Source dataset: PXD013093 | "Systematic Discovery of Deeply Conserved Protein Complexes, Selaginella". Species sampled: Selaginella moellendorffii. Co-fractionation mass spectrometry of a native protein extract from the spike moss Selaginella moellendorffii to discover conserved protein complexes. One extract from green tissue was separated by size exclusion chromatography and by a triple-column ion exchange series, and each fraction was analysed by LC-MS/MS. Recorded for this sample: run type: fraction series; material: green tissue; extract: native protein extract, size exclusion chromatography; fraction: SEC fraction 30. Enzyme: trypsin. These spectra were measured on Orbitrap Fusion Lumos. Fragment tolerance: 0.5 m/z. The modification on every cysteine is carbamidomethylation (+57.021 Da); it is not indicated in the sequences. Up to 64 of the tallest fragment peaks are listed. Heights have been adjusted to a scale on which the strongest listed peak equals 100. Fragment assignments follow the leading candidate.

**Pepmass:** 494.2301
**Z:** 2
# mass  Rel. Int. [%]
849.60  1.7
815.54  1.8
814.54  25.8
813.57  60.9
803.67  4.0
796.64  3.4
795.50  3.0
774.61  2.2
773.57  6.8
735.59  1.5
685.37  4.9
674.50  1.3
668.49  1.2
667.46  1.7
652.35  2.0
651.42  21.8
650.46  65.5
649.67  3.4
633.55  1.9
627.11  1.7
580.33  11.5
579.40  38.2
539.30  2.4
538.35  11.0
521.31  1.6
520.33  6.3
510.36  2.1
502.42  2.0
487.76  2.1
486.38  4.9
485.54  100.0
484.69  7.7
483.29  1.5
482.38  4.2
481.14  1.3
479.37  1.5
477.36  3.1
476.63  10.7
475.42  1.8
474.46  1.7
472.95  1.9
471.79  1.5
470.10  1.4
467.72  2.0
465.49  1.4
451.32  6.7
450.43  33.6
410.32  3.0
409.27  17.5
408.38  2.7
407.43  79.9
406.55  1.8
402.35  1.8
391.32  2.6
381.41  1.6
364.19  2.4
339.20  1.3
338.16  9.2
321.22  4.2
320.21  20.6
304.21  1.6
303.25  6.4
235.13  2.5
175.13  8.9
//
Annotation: y2 +QR = 303.25 | y3 +F = 450.43 | y4 +E = 579.40 | y5 +A = 650.46 | y6 +Y = 813.57 | y6 2+ = 407.43 | b3 +SSY = 338.16 | b4 +A = 409.27 | b5 +E = 538.35 | b6 +F = 685.37 | b3-H2O = 320.21 | b4-H2O = 391.32 | b5-H2O = 520.33 | a5 = 510.36 | b2 or y1 = 175.13 | parent-H2O 2+ = 485.54 | b4 M+1 = 410.32 | y3 M+1 = 451.32 | b5-H2O M+1 = 521.31 | b5 M+1 = 539.30 | y4 M+1 = 580.33 | y5 M+1 = 651.42 | y6 M+1 = 814.54
First choice: SSYAEFQR
Certainty: 99%
Modifications: none
Mass error: -0.1 ppm
Matched intensity: 83%
Backbone bonds with an ion: 5 of 7
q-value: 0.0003
Observed mass: 986.446 Da
Residues the ladder does not order: Q7-R8